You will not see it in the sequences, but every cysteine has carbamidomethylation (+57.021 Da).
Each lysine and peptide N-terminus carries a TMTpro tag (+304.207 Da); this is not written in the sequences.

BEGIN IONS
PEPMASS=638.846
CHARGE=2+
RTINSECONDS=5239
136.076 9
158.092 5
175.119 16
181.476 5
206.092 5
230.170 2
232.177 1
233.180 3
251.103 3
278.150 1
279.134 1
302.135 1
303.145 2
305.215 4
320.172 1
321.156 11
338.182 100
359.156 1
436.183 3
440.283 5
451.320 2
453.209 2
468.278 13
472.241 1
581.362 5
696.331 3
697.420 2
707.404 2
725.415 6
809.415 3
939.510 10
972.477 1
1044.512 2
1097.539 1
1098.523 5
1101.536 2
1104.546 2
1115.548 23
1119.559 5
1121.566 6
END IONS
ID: YLGSVDYR, probability 99%
Calculated mass: 1275.6784 Da
Backbone bonds with an ion: 6 of 7
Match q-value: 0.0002
Residues whose order the peaks leave open: G3-S4
Annotation:
136.08 imm. Y
158.09 y1-NH3
175.12 y1
302.14 int(SVD)
305.22 intact tag
320.17 y2-H2O
321.16 y2-NH3
338.18 y2
359.16 int(GSVD)
436.18 y3-NH3
440.28 a1
453.21 y3
468.28 b1
581.36 b2
696.33 y6
697.42 a4
707.40 b4-H2O
725.42 b4
809.42 y7
939.51 b6

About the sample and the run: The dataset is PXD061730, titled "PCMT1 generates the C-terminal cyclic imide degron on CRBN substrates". Species in the dataset: Homo sapiens and Mus musculus. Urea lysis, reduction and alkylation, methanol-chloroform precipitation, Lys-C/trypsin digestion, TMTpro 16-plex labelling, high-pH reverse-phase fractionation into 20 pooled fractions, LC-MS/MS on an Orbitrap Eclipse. Experimental condition: run type: fraction series; material: hippocampus; tmt channels: wild type and Crbn knockout mice (4 each); fraction: 10. Digestion of the proteins employed trypsin. MS instrument: Orbitrap Eclipse | fragmentation: HCD.